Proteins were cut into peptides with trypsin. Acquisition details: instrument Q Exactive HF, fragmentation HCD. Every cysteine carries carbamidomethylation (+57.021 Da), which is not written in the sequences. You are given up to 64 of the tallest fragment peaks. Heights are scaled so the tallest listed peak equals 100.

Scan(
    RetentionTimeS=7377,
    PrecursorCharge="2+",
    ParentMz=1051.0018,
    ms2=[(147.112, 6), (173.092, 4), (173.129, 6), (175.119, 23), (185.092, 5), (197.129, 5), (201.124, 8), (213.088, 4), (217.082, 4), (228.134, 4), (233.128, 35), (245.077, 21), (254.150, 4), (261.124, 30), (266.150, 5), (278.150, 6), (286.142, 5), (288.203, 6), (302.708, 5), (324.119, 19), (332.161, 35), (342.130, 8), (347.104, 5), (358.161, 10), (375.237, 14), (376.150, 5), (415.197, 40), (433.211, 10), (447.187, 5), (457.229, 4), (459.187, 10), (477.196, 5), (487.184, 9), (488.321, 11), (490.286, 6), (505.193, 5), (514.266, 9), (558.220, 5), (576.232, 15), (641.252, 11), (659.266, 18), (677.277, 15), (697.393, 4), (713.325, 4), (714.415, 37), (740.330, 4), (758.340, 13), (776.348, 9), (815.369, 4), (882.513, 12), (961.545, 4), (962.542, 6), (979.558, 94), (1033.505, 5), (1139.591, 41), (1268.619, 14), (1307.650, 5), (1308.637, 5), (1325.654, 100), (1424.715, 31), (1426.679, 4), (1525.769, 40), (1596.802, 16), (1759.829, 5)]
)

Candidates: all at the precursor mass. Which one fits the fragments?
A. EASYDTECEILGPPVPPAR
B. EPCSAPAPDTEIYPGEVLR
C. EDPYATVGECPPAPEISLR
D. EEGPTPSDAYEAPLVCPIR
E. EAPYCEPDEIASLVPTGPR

C fits best. How many b and y ions match? 1 for A, 2 for B, 20 for C, 2 for D and 1 for E.

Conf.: 0.99
Interpreted peaks: 1325.654 = y12; 979.558 = y9; 1139.591 = y10; 1525.769 = y14; 714.415 = y6; 332.161 = int(PYA); 233.128 = int(PY-CO); 1424.715 = y13; 261.124 = int(PY); 175.119 = y1; 245.077 = b2; 324.119 = b3-H2O; 659.266 = b6-H2O; 1596.802 = y15; 677.277 = b6; 576.232 = b5; 1268.619 = y11; 375.237 = y3; 758.340 = b7-H2O; 882.513 = y8; 488.321 = y4; 433.211 = int(PYAT); 487.184 = b4-H2O; 776.348 = b7; 201.124 = int(TV); 342.130 = b3; 288.203 = y2; 173.129 = int(TV-CO); 962.542 = y9-NH3; 490.286 = y9²⁺; 505.193 = b4; 376.150 = int(DPY); 1308.637 = y12-NH3; 447.187 = int(DPYA); 347.104 = int(GEC); 266.150 = int(PPA); 185.092 = int(DP-CO); 286.142 = int(VGE); 477.196 = a4; 1307.650 = y12-H2O; 558.220 = b5-H2O; 961.545 = y9-H2O; 213.088 = int(DP); 217.082 = a2; 173.092 = int(AT); 697.393 = y6-NH3